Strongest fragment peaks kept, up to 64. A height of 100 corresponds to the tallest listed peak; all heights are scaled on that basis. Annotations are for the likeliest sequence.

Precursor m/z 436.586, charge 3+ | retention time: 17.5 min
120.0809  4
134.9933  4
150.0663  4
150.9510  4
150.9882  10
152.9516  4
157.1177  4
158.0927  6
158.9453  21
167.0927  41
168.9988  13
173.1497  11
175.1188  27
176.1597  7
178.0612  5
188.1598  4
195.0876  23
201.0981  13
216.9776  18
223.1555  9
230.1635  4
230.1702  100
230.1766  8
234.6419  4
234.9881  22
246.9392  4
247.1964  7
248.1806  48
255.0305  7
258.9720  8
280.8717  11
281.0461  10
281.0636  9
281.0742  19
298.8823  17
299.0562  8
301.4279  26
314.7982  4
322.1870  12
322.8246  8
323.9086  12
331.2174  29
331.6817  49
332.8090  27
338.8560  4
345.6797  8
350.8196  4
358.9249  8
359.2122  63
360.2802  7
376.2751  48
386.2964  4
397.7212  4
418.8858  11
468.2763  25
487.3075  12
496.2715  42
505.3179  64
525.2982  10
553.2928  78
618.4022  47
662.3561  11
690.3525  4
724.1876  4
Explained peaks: 230.1702 (tag ion), 331.2174 (a1), 345.6797 (b4++), 359.2122 (b1), 376.2751 (y1), 468.2763 (a2), 487.3075 (y2-H2O), 496.2715 (b2), 505.3179 (y2), 525.2982 (a3), 553.2928 (b3), 618.4022 (y3), 662.3561 (a4), 690.3525 (b4)
Proposed peptide: (tmt)-EHGHLEK(tmt)
Conf.: high, 99%
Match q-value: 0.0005 | Protein: Acetoacetyl-CoA synthetase (Aacs, Q9D2R0) | Organism: Mus musculus | Stretches of unproven order: none

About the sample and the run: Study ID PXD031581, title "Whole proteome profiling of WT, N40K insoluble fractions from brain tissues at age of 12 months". The sample under study is from Mus musculus. Sample details: run type: fraction series; material: hippocampus; time: 12 months of age; extract: RIPA-insoluble fraction (8 M urea, 2% SDS); tmt mix: wild type and N40K transgenic; fraction: 29. Proteolysis was carried out with trypsin. Recorded with HCD fragmentation (instrument: Q Exactive HF).